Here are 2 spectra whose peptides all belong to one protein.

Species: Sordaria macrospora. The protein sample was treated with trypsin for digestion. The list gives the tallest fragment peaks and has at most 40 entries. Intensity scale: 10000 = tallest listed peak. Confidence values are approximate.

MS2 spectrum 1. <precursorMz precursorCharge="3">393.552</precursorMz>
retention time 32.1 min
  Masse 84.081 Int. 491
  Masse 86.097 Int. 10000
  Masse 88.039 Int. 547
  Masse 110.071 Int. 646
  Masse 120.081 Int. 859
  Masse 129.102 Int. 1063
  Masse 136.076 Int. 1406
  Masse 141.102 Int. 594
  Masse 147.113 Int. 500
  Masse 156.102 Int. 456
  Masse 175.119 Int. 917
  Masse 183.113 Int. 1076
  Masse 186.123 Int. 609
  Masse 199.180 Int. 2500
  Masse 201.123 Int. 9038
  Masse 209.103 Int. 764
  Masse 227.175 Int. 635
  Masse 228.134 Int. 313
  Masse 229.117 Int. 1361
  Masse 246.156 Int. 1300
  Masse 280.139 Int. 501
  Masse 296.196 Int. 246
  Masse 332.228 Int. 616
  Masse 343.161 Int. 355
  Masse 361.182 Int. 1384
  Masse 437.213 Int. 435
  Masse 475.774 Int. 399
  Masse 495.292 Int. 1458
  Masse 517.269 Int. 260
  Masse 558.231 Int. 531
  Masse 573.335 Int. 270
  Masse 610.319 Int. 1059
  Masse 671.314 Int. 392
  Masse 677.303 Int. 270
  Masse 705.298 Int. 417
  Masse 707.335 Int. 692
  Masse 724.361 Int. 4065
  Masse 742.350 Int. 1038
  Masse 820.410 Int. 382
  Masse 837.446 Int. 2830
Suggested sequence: DLILNDYGKK
Match confidence: 0.99
Peaks accounted for: {"84.081": "immonium K-NH3", "86.097": "immonium L/I", "88.039": "a1", "129.102": "y1-H2O", "136.076": "immonium Y", "147.113": "y1", "186.123": "internal-GK", "199.180": "internal-LI-CO", "201.123": "a2", "227.175": "internal-LI", "228.134": "internal-LN", "229.117": "b2", "332.228": "y3", "343.161": "internal-LND", "495.292": "y4", "610.319": "y5", "707.335": "y6-NH3", "724.361": "y6", "837.446": "y7"}

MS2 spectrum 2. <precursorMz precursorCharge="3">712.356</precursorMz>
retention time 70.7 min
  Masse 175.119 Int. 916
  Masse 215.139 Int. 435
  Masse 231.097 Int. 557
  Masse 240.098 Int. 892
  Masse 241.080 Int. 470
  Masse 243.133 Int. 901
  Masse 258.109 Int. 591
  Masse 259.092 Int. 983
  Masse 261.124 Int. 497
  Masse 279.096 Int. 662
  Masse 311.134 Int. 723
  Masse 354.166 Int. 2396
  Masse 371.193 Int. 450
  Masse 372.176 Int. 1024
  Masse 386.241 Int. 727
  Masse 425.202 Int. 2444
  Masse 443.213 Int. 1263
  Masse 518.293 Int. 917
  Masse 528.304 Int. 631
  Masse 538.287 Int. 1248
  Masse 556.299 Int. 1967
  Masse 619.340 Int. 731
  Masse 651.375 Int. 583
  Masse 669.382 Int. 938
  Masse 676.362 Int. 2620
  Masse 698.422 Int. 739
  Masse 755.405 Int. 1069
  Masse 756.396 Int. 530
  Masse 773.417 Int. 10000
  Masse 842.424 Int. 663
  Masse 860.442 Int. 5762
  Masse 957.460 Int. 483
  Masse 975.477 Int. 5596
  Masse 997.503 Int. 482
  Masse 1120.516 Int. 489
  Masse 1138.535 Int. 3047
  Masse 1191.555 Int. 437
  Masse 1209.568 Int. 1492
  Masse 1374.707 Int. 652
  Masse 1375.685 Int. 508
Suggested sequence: EELALIEQAYDSPGTTLER
Match confidence: 0.99
Peaks accounted for: {"175.119": "y1", "215.139": "internal-TL", "231.097": "a2", "240.098": "internal-EQ-H2O", "241.080": "b2-H2O", "243.133": "internal-EL", "258.109": "internal-EQ", "259.092": "b2", "279.096": "internal-YD", "354.166": "b3-H2O", "371.193": "internal-IEQ", "372.176": "b3", "425.202": "b4-H2O", "443.213": "b4", "518.293": "y4", "528.304": "a5", "538.287": "b5-H2O", "556.299": "b5", "619.340": "y5", "651.375": "b6-H2O", "669.382": "b6", "676.362": "y6", "755.405": "y7-H2O", "756.396": "y7-NH3", "773.417": "y7", "842.424": "y8-H2O", "860.442": "y8", "957.460": "y9-H2O", "975.477": "y9", "1120.516": "y10-H2O", "1138.535": "y10", "1191.555": "y11-H2O", "1209.568": "y11"}

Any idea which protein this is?
MPN domain-containing protein (SMACR_02111, A0A8S8ZKF6).